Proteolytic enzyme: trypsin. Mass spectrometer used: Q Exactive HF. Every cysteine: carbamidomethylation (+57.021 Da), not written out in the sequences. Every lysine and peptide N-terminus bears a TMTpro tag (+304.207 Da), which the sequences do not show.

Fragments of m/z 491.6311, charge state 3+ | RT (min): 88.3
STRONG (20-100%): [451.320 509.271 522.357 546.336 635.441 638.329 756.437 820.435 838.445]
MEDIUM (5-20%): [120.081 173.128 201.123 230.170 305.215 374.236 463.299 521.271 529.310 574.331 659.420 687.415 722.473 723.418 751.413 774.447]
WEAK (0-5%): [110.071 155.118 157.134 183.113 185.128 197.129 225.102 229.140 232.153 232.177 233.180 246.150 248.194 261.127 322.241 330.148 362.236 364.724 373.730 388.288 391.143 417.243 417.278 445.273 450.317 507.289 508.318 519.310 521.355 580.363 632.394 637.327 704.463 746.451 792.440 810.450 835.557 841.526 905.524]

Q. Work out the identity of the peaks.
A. 157.134 = LA-CO internal, 173.128 = LS-CO internal, 183.113 = LS-H2O internal, 185.128 = LA internal, 201.123 = LS internal, 261.127 = M(ox)L internal, 305.215 = tag ion, 451.320 = y1, 463.299 = a1, 522.357 = y2, 574.331 = b2-CH4SO, 635.441 = y3, 638.329 = b2, 687.415 = b3-CH4SO, 704.463 = y4-H2O, 722.473 = y4, 723.418 = a3, 751.413 = b3, 774.447 = b4-CH4SO, 810.450 = a4, 820.435 = b4-H2O, 835.557 = y5, 838.445 = b4

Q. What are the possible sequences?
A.
#1 WM(ox)LSLAK: high, 95%

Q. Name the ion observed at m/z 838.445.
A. m/z 838.445 is due to b4, that is, the first 4 residues (WMLS), charge 1+.

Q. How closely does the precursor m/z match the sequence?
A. Computed m/z 491.6312, giving -0.2 ppm error.